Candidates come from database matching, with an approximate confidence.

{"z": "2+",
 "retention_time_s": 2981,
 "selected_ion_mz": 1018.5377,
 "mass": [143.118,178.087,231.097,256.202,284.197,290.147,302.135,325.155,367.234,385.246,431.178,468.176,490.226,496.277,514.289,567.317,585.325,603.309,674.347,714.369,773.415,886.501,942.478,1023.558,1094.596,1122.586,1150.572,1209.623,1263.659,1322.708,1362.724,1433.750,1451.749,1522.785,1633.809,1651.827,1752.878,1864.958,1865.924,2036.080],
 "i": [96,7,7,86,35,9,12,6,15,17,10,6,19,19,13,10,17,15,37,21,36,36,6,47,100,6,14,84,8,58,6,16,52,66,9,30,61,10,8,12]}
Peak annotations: {"290.147": "y2 +RD", "490.226": "y4 +AE", "603.309": "y5 +L", "674.347": "y6 +A", "773.415": "y7 +V", "886.501": "y8 +L", "1023.558": "y9 +H", "1094.596": "y10 +A", "1209.623": "y11 +D", "1322.708": "y12 +I", "1451.749": "y13 +E", "1522.785": "y14 +A", "1651.827": "y15 +E", "1752.878": "y16 +T", "284.197": "b2 +(cam)-IL", "385.246": "b3 +T", "514.289": "b4 +E", "585.325": "b5 +A", "714.369": "b6 +E", "942.478": "b8 +ID", "1150.572": "b10 +AH", "1263.659": "b11 +L", "1362.724": "b12 +V", "1633.809": "y15-H2O", "367.234": "b3-H2O", "496.277": "b4-H2O", "567.317": "b5-H2O", "143.118": "a1", "256.202": "a2", "1122.586": "a10", "231.097": "internal-TE", "302.135": "internal-TEA", "431.178": "internal-TEAE"}
Candidate sequences: {"(cam)-ILTEAEIDAHLVALAERD": 0.55}

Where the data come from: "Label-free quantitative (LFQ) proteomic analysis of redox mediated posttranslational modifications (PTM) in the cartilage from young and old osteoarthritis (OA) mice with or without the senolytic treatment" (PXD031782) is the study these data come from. Sample organism: Mus musculus. Cartilage digested with hyaluronidase and collagenase, sequential 1 M NaCl then guanidine HCl extraction, SDS-PAGE and trypsin digestion; label-free LC-MS/MS on Q Exactive HF with open search for oxidative PTMs. Recorded for this sample: strain: C57BL/6; material: knee joint cartilage; health: osteoarthritis (anterior cruciate ligament transection). Peptides were generated by digestion with trypsin. The instrument used was Q Exactive HF.